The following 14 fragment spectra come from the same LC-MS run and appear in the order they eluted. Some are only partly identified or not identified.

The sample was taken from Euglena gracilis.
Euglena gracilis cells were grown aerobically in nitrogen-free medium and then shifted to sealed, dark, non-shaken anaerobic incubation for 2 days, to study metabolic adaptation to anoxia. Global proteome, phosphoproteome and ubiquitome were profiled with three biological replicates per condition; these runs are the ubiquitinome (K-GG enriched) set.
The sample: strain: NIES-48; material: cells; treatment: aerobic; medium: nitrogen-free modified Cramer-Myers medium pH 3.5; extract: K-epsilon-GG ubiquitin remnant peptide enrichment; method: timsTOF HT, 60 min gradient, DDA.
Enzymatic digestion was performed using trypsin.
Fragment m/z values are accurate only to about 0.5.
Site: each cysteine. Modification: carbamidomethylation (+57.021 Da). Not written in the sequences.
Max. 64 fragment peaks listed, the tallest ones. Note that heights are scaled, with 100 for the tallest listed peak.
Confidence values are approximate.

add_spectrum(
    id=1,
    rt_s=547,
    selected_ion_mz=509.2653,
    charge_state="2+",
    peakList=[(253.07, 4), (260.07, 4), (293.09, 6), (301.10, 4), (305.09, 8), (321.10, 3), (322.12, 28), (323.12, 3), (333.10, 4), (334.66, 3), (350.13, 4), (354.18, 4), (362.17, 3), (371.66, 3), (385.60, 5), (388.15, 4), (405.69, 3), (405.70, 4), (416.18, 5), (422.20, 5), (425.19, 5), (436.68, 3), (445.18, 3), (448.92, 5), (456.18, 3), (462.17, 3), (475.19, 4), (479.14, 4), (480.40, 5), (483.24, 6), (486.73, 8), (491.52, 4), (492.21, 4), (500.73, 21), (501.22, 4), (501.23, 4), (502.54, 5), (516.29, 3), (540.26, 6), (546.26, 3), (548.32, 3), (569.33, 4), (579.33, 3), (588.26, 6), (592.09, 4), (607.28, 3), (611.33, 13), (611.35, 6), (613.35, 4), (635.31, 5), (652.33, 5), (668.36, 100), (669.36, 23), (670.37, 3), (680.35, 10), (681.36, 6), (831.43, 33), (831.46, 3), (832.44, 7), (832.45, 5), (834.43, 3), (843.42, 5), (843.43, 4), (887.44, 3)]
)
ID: WYGPNRPK (confidence 0.60)
Annotated peaks: y5 611.33 | y6 668.36 | y7 831.43 | b2 350.13 | a2 322.12 | y6 isotope 669.36

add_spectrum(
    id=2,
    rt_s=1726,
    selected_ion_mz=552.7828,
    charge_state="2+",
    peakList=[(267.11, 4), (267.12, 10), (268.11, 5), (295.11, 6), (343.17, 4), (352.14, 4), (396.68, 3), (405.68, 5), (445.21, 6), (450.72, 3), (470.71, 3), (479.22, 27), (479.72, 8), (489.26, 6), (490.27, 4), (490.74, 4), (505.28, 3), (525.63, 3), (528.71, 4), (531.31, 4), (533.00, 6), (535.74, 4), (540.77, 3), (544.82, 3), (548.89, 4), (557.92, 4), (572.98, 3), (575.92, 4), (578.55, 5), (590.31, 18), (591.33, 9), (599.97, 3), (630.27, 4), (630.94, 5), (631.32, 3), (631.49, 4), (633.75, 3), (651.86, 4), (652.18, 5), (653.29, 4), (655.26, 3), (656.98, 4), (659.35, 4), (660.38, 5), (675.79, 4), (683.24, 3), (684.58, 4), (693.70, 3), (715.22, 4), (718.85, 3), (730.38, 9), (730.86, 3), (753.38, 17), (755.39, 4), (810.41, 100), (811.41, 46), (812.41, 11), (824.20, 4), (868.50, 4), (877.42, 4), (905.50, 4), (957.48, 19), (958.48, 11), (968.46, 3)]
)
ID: FFGYTWKR (confidence 0.90)
Calculated mass: 1103.5553 Da; Mass error: -3.8 ppm; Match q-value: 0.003; Residues the ladder does not order: W6-R8
Annotated peaks: y3 489.26 | y4 590.31 | y5 753.38 | y6 810.41 | y7 957.48 | y7(2+) 479.22 | b2 295.11 | b3 352.14 | a2 267.12 | y4 isotope 591.33 | y6 isotope 811.41 | y7 isotope 958.48

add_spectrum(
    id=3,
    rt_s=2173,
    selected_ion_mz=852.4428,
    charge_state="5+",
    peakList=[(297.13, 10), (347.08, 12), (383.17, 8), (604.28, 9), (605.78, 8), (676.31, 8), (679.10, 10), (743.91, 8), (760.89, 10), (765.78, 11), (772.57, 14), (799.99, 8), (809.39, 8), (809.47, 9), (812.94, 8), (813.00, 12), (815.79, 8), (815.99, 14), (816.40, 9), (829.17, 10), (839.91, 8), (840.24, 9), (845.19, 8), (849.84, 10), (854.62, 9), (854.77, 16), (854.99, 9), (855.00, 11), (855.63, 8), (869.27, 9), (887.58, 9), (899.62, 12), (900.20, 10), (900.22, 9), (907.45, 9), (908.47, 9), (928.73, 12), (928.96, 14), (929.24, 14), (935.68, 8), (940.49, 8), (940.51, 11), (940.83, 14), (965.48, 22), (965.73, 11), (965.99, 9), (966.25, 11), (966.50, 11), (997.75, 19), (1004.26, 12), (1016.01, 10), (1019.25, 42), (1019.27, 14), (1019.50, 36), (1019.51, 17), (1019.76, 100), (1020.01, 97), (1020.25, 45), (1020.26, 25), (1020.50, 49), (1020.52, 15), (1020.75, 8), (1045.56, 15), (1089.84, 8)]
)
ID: unassigned

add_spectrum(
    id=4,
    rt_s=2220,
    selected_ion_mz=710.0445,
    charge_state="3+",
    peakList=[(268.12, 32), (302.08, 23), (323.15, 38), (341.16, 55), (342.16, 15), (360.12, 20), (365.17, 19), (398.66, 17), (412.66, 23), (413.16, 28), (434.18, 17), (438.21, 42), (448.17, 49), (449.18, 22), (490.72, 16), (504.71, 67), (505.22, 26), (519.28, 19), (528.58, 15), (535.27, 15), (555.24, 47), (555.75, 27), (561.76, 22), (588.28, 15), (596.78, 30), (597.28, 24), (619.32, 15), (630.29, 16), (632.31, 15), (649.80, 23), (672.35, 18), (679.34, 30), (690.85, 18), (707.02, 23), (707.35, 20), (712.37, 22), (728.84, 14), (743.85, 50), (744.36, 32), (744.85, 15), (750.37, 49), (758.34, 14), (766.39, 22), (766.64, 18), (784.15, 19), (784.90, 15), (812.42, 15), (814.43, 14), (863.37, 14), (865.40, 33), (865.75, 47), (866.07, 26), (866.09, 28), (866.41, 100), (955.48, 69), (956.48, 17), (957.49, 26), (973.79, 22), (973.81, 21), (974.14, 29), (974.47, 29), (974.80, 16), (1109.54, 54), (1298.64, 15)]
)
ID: no reliable match

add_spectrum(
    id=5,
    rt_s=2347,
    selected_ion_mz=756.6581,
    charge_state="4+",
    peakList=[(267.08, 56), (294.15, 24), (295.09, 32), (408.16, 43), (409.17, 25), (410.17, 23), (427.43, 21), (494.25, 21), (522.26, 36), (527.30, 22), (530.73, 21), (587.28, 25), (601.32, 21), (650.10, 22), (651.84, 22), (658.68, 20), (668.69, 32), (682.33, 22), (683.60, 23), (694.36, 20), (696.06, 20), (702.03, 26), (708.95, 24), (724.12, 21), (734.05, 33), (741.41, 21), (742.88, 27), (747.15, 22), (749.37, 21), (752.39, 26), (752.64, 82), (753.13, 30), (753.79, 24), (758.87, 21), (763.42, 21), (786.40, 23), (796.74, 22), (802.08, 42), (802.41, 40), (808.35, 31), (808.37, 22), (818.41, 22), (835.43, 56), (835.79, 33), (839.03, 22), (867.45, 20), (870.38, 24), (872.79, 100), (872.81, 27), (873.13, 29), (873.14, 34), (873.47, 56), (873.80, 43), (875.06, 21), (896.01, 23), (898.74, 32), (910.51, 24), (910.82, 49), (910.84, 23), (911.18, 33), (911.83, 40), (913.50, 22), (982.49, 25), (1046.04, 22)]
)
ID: MYILVWKKGQQIKTFHTLDEAAQFK (confidence 0.55)
Annotated peaks: y2 294.15 | y7 808.35 | y18(2+) 1046.04 | y20(3+) 802.08 | y21(3+) 835.43 | y22(3+) 873.14 | b2 295.09 | b3 408.16 | a2 267.08 | y23(3+) or b23(3+) 910.82 | precursor-18(4+) 752.39

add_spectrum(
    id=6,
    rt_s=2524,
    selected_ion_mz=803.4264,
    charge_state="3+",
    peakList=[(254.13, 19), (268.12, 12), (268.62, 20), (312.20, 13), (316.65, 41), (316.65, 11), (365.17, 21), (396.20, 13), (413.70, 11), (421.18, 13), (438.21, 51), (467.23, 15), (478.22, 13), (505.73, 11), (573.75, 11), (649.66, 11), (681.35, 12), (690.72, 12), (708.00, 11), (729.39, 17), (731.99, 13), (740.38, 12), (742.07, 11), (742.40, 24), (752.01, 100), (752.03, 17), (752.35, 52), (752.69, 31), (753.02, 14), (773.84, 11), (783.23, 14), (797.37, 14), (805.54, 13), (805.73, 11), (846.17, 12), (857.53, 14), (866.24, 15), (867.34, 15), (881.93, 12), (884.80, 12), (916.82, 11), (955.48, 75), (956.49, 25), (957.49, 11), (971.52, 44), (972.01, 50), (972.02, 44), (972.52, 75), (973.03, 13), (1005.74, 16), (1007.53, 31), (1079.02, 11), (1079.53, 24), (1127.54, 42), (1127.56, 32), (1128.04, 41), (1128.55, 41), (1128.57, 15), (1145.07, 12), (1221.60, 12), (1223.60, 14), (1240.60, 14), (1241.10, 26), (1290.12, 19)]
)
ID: no peptide assigned

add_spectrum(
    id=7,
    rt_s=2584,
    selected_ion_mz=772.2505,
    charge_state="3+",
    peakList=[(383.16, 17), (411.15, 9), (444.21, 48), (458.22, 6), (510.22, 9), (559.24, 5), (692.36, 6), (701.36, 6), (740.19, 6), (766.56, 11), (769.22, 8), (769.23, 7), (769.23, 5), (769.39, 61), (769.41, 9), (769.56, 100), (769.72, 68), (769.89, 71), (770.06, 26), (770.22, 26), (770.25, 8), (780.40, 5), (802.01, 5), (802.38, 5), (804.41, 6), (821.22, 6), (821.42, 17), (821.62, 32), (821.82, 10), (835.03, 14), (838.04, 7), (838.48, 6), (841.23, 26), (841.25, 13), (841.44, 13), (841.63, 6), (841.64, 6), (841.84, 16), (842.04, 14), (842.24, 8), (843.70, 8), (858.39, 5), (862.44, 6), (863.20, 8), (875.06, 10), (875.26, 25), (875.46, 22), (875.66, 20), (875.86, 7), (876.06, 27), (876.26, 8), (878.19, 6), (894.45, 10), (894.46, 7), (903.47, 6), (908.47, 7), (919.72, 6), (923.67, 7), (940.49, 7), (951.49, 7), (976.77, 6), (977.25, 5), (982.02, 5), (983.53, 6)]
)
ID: no confident match

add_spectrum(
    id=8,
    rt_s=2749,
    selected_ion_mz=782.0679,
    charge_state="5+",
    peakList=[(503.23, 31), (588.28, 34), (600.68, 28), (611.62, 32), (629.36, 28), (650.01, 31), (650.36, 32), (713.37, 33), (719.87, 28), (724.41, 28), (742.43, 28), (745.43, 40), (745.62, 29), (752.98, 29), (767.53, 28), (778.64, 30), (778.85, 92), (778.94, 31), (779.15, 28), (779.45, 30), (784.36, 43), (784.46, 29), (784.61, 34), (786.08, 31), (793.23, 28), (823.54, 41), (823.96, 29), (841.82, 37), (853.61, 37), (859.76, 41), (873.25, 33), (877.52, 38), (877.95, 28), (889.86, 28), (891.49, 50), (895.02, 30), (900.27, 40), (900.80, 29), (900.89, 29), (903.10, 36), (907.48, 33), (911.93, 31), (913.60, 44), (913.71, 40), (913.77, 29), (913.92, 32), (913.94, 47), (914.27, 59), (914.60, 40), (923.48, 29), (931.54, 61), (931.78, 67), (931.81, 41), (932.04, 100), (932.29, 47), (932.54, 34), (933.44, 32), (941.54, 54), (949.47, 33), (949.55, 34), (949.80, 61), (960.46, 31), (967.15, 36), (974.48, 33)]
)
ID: none found

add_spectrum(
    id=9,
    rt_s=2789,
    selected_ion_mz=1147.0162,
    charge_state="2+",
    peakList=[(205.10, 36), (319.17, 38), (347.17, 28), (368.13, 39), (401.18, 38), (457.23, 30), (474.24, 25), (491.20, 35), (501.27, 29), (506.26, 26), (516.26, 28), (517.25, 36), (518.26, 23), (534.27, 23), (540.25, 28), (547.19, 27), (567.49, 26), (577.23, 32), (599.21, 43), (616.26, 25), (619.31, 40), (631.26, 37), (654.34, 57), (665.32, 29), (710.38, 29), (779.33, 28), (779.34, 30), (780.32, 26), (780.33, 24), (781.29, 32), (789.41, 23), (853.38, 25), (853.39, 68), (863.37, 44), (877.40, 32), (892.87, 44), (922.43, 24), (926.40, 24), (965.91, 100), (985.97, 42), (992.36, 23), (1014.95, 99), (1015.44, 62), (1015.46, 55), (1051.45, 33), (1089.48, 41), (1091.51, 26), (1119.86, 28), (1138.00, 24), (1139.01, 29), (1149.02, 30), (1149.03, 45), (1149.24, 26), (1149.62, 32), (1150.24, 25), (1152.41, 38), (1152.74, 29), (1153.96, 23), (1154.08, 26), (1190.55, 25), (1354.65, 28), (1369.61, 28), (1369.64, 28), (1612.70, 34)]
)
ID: YTVFGLGDSTYYFYCHTAK (confidence 0.99)
Calculated mass: 2292.0198 Da; Mass error: -0.8 ppm; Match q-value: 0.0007; Residues the ladder does not order: Y1-T2, F4-G5, G7-D8, S9-Y11, C15-H16, T17-K19
Annotated peaks: y3 319.17 | y5 616.26 | y6 779.34 | y7 926.40 | y8 1089.48 | y13 1612.70 | y14(2+) 863.37 | y16(2+) 965.91 | y17(2+) 1014.95 | b8 853.39 | b9-18 922.43 | a5 540.25 | a7 710.38 | precursor-18(2+) 1138.00

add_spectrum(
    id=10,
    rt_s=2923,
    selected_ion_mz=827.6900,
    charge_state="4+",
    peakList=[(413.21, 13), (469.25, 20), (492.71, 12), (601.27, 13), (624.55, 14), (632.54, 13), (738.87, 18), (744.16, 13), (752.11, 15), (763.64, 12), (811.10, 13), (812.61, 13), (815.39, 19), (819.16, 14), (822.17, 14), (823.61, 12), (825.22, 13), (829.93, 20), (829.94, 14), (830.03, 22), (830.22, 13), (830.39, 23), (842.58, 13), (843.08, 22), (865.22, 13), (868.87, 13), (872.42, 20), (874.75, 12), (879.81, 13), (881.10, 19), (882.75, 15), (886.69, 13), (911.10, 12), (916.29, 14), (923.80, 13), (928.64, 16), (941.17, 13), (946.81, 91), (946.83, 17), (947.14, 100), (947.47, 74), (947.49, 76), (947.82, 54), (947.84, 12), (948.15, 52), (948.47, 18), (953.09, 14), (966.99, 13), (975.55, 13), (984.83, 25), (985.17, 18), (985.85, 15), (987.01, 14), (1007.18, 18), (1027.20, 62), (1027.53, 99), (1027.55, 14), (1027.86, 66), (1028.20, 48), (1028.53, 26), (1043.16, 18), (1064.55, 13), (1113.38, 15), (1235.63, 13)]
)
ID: unknown

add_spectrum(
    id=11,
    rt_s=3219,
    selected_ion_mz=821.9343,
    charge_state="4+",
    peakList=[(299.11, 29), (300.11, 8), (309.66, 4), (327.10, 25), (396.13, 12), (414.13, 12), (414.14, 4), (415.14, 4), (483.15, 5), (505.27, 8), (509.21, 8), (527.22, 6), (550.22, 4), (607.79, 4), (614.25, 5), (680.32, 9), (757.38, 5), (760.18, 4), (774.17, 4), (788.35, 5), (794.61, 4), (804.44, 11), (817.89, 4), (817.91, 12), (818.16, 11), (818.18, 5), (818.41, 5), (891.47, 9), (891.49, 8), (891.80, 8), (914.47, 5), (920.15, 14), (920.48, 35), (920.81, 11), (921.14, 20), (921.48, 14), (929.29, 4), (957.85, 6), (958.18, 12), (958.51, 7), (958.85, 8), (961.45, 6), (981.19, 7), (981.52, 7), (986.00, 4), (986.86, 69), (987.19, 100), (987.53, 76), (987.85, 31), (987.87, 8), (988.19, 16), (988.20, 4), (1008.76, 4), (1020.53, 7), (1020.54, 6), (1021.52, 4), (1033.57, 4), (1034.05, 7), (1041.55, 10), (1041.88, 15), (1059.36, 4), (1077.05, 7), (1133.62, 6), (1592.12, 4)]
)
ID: YYSISSAPIHTPGEVHSLVLIDTWITLSGK (confidence 0.90)
Calculated mass: 3283.7129 Da; Mass error: -1.5 ppm; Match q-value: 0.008; Residues the ladder does not order: S6-V19, D22-T23, T26-K30
Annotated peaks: y5 505.27 | y6(2+) 309.66 | y7 804.44 | y9 1020.53 | y10 1133.62 | y26(3+) 920.48 | y27(3+) 958.18 | y28(3+) 987.19 | y29(3+) 1041.55 | b2 327.10 | b3 414.13 | b4 527.22 | b5 614.25 | b19(3+) 680.32 | b3-18 396.13 | b4-18 509.21 | a2 299.11 | y16(2+) or y25(3+) 891.47

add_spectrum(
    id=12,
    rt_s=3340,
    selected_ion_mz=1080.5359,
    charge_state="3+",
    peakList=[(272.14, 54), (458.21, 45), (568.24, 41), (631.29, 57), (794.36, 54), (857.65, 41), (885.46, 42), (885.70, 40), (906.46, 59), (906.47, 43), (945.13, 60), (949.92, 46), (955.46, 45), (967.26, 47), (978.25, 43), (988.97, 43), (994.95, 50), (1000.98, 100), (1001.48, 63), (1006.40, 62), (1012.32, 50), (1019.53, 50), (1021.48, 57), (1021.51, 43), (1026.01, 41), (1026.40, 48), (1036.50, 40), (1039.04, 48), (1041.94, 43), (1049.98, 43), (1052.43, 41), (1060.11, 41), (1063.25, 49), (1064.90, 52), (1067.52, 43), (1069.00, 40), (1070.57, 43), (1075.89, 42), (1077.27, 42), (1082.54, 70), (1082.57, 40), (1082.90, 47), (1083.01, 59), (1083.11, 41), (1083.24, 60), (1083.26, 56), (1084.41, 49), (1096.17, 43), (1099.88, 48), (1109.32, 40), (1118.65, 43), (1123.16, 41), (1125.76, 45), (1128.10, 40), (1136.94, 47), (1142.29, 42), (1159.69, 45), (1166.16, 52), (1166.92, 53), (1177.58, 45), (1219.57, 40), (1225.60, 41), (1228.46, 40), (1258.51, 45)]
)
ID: no peptide assigned

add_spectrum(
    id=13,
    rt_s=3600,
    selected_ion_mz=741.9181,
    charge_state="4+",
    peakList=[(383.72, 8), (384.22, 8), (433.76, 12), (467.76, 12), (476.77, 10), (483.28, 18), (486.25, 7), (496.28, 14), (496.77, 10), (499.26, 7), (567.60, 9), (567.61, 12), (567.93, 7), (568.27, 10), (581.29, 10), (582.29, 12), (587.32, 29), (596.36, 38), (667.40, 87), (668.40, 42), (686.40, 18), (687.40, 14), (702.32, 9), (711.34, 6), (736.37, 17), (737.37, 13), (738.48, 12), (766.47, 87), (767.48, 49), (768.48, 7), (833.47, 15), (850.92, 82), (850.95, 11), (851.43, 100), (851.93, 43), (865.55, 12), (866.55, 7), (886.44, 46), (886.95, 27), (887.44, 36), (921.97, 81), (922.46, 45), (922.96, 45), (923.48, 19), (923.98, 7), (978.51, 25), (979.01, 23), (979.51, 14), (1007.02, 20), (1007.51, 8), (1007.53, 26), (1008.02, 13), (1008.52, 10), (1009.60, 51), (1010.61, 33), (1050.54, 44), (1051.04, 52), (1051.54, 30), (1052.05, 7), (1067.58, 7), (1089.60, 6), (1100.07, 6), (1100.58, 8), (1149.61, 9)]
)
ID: RVVQLAVVSGIAAPAISAALAYFDSYRR (confidence 0.90)
Calculated mass: 2963.6345 Da; Mass error: +3.0 ppm; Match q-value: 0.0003; Residues the ladder does not order: R1-Q4, P14-D24, S25-R28
Annotated peaks: y4 581.29 | y15(2+) 851.43 | y15(3+) 567.93 | y16(2+) 886.44 | y17(2+) 921.97 | y18(2+) 978.51 | y19(2+) 1007.53 | y20(2+) 1051.04 | y21(2+) 1100.58 | y22(2+) 1149.61 | b4 483.28 | b5 596.36 | b6 667.40 | b7 766.47 | b7(2+) 383.72 | b8 865.55 | b9(2+) 476.77 | b10 1009.60 | b6 isotope 668.40 | b7 isotope 767.48 | b8 isotope 866.55 | b10 isotope 1010.61

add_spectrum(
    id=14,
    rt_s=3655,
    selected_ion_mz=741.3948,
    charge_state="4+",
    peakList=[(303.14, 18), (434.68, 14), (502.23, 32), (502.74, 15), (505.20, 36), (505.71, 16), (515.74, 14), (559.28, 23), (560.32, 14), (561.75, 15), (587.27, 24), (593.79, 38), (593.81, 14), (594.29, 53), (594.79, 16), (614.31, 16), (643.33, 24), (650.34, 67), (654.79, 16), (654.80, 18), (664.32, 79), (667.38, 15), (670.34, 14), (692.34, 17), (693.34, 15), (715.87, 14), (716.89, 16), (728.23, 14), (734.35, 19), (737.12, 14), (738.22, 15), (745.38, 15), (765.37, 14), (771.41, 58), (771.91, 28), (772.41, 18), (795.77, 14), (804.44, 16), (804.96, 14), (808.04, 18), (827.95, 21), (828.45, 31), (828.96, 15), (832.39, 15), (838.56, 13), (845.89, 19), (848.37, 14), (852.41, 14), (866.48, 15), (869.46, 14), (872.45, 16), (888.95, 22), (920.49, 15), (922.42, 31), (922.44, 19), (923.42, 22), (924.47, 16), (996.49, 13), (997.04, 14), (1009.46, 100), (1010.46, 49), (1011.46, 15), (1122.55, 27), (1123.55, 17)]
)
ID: KVFSAHFGQLAIIEIWLSGMFFHGAR (confidence 0.99)
Calculated mass: 2961.5476 Da; Mass error: +0.8 ppm; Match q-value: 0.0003; Residues the ladder does not order: K1-H6, F7-Q9, L10-A11, I13-E14, G19-M20, F22-H23, G24-R26
Annotated peaks: y3 303.14 | y5 587.27 | y6 734.35 | y8 922.42 | y9 1009.46 | y9(2+) 505.20 | y10 1122.55 | y10(2+) 561.75 | y14(2+) 832.39 | y15(2+) 888.95 | b6 670.34 | b9(2+) 502.23 | b11(2+) 594.29 | b12(2+) 650.34 | b14(2+) 771.41 | b15(2+) 828.45 | y7-17 848.37 | precursor-18(4+) 737.12 | y9 isotope 1010.46 | y10 isotope 1123.55